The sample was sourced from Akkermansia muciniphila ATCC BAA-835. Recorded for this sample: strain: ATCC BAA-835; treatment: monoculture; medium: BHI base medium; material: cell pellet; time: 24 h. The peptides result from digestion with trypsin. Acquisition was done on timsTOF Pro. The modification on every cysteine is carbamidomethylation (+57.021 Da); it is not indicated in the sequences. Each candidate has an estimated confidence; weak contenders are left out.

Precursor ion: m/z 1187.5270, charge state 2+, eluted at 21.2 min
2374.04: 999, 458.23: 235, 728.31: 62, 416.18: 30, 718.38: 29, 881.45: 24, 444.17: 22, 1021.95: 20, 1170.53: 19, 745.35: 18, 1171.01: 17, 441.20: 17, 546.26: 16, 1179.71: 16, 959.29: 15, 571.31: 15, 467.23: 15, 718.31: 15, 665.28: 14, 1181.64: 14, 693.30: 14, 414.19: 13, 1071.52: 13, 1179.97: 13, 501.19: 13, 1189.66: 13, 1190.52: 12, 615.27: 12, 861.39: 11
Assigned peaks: 458.23 -> y4+, 571.31 -> y5+ +L, 718.38 -> y6+ +F, 881.45 -> y7+ +Y, 444.17 -> b4+, 501.19 -> b5+ +G, 441.20 -> y4-NH3+, 1021.95 -> y19-NH3++, 416.18 -> a4+, 2374.04 -> precursor+
ID: NEAEGLNNFDGSGGMYFLPGER
Match confidence: 0.90
Modifications: none
Molecular formula: C102H148N28O36S
Theoretical neutral mass: 2373.0332 Da
Precursor error: +2.6 ppm
Explained intensity: 81%
Bond coverage: 6 of 21
Taxon: Akkermansia muciniphila
Order not fixed by the main ion series: N1-E4, L6-M15, P19-R22